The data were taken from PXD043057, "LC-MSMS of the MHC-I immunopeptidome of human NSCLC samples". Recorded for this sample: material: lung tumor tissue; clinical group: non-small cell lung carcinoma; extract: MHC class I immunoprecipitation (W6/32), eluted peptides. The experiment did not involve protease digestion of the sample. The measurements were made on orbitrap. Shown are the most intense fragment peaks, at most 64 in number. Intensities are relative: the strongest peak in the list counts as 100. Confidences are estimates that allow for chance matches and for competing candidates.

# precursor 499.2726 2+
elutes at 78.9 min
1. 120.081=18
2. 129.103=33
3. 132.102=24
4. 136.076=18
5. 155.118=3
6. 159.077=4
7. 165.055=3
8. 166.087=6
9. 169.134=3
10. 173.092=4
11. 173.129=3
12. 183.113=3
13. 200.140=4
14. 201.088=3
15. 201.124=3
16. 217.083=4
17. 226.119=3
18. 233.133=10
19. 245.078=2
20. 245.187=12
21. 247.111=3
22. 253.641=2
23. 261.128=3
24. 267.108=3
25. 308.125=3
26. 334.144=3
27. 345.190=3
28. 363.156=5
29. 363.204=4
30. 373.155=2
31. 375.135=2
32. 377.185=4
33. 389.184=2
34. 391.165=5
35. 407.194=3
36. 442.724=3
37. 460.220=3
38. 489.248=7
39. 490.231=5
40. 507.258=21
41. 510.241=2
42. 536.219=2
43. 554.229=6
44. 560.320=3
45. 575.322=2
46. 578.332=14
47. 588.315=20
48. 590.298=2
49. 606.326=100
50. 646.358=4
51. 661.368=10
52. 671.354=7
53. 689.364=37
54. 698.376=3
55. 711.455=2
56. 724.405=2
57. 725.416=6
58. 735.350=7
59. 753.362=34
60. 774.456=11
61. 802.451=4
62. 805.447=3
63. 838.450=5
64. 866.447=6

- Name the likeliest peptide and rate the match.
  KAYGSVM(ox)IL (99%)

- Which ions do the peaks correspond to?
  132.102: y1, 136.076: imm. Y, 183.113: b2-NH3, 200.140: b2, 233.133: int M(ox)I-CO, 245.187: y2, 247.111: int VM(ox), 261.128: int M(ox)I, 308.125: int YGS, 334.144: int SVM(ox), 345.190: b3-H2O, 363.204: b3, 377.185: b7++, 391.165: int GSVM(ox), 407.194: int YGSV, 489.248: b5-H2O, 490.231: b5-NH3, 507.258: b5, 578.332: a6, 588.315: b6-H2O, 606.326: b6, 689.364: b7-CH4SO, 735.350: b7-H2O, 753.362: b7, 802.451: b8-CH4SO, 805.447: y8-CH4SO, 838.450: a8, 866.447: b8

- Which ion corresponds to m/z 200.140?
  mz=200.140; ion=b2; description=the first 2 residues (KA), charge 1+

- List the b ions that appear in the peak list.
  b2, b3, b5, b6, b7 and b8.

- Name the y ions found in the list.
  y1 and y2.

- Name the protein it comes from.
  Calcium-activated chloride channel regulator 2 (CLCA2, Q9UQC9), residues 409 to 417.